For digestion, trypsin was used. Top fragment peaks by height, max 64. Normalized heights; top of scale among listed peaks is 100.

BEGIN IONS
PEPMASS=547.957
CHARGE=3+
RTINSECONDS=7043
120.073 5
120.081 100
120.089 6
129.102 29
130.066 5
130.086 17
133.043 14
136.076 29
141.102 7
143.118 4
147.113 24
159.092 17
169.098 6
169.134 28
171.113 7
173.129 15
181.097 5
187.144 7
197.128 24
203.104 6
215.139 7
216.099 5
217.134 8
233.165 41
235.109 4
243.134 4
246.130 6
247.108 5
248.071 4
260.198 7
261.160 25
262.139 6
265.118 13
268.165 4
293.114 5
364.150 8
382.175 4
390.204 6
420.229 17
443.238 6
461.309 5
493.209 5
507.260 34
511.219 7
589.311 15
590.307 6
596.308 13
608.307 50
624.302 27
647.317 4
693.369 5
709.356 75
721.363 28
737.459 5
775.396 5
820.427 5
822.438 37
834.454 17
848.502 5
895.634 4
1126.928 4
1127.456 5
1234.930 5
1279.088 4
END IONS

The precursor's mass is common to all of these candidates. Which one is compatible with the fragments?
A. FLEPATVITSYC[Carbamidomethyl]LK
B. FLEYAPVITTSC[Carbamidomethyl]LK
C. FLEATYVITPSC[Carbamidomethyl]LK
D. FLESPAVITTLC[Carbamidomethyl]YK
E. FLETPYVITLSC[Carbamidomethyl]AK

The answer is B, FLEYAPVITTSC[Carbamidomethyl]LK. Matched b and y fragment ions: 5 for A, 12 for B, 6 for C, 3 for D and 3 for E.

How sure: 0.99
What each peak is:
immonium F: 120.081
y1-H2O+: 129.102
y1-NH3+: 130.086
immonium C(cam): 133.043
immonium Y: 136.076
internal AP-CO: 141.102
y1+: 147.113
internal AP: 169.098
internal PV-CO: 169.134
internal IT-CO: 187.144
internal PV: 197.128
internal TT: 203.104
internal IT: 215.139
a2+: 233.165
internal YA: 235.109
internal LE: 243.134
internal SC[Carbamidomethyl]: 248.071
y2+: 260.198
b2+: 261.160
internal EY-CO: 265.118
internal APV: 268.165
internal EY: 293.114
internal EYA: 364.150
b3+: 390.204
y3+: 420.229
y4+: 507.260
a5+: 596.308
y5+: 608.307
b5+: 624.302
y6+: 709.356
b6+: 721.363
b7+: 820.427
y7+: 822.438